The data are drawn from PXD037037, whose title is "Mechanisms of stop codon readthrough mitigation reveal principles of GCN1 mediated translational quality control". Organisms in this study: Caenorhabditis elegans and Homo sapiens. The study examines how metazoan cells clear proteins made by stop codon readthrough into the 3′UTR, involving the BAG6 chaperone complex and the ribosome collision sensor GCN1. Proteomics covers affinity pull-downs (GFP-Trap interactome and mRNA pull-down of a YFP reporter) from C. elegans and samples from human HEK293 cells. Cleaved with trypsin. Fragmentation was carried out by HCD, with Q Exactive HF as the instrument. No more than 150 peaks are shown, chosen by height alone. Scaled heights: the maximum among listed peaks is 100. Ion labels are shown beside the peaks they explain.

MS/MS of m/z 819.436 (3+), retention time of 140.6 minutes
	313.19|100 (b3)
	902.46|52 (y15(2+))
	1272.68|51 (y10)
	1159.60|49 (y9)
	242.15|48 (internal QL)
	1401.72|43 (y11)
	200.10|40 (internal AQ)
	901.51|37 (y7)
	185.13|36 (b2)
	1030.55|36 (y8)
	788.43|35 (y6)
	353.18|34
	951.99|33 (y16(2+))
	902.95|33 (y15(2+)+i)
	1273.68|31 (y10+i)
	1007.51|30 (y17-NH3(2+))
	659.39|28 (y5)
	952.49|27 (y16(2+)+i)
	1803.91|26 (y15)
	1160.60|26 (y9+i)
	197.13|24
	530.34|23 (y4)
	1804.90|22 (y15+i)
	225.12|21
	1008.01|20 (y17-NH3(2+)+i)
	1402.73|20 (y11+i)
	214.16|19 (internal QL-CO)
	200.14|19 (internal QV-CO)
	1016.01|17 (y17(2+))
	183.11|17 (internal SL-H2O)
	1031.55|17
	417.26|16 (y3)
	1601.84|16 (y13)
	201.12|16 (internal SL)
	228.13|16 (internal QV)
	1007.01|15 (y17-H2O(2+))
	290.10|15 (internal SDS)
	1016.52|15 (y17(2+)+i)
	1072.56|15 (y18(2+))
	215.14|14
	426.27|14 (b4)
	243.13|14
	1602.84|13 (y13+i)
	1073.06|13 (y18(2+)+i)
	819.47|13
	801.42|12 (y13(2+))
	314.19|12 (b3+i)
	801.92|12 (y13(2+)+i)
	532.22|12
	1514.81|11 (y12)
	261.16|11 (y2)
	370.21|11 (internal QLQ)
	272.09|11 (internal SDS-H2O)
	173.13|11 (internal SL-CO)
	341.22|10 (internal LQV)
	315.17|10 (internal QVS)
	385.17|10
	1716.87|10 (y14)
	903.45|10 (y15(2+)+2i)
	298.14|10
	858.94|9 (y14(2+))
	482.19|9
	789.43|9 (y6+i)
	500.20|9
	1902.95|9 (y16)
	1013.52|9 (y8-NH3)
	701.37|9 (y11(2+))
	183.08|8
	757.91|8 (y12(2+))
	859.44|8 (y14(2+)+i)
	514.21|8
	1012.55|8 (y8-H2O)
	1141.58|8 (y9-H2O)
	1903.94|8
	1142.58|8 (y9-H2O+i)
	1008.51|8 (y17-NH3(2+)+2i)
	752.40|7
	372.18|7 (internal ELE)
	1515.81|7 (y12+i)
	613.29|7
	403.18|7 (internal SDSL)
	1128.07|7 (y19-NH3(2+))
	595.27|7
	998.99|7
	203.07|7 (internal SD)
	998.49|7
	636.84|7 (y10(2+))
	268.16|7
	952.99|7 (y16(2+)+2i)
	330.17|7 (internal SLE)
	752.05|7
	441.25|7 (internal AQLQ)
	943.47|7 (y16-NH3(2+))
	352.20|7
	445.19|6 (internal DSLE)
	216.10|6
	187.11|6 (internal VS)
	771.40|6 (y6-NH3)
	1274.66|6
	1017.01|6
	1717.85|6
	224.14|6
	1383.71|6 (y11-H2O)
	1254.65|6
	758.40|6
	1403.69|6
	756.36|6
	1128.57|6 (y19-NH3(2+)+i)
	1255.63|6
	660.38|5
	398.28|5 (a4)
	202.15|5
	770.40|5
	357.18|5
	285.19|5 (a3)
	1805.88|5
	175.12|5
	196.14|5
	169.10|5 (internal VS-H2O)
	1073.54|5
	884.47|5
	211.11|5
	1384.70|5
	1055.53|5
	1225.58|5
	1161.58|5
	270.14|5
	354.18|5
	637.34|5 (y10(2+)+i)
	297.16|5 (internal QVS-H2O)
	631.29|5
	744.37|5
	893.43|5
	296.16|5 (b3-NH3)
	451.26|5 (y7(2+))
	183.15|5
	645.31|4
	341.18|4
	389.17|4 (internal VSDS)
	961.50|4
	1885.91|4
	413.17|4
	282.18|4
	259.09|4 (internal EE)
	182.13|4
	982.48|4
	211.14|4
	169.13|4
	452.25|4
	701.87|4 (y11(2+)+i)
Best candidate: IAQLQVSDSLELEELEELRNK - 99%
Neutral mass: 2455.286 Da | Stretches of unproven order: I1-A2, N20-K21